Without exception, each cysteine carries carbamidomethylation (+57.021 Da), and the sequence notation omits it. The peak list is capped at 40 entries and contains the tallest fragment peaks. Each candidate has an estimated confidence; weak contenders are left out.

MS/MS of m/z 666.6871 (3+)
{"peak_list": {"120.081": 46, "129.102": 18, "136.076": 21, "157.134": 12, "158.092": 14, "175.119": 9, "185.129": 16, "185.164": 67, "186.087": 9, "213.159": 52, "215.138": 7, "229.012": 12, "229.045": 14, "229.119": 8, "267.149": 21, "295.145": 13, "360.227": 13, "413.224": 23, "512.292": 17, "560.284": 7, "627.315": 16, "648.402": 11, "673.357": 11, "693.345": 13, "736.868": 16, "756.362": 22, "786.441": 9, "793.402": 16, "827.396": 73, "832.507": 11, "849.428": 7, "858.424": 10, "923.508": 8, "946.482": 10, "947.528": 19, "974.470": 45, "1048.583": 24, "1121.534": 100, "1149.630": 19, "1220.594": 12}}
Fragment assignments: 175.119 is y1 +R; 560.284 is y4 +EQQ; 673.357 is y5 +L; 786.441 is y6 +L; 923.508 is y7 +H; 693.345 is y11++; 736.868 is y12++ +S; 793.402 is y13++ +I; 185.129 is b2 +LA; 158.092 is y1-NH3; 413.224 is y3-H2O; 849.428 is y14-NH3++; 157.134 is a2; 136.076 is imm(Y)
Possible sequences:
- LAVEISGNYQHLLEQQR - high
PTMs: none
Elemental formula: C87H140N26O28
Monoisotopic mass: 1997.0330 Da
Precursor error: +3.2 ppm
Explained intensity: 21%
Backbone bonds with an ion: 9 of 16
Taxon: Homo sapiens

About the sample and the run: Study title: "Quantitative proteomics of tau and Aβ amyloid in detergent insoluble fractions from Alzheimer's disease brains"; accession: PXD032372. The sample was obtained from Homo sapiens. Sample conditions: material: frontal cortex; clinical group: Alzheimer's disease. Digestion protease: trypsin. The instrument in this experiment was Orbitrap Eclipse; ions were fragmented by HCD.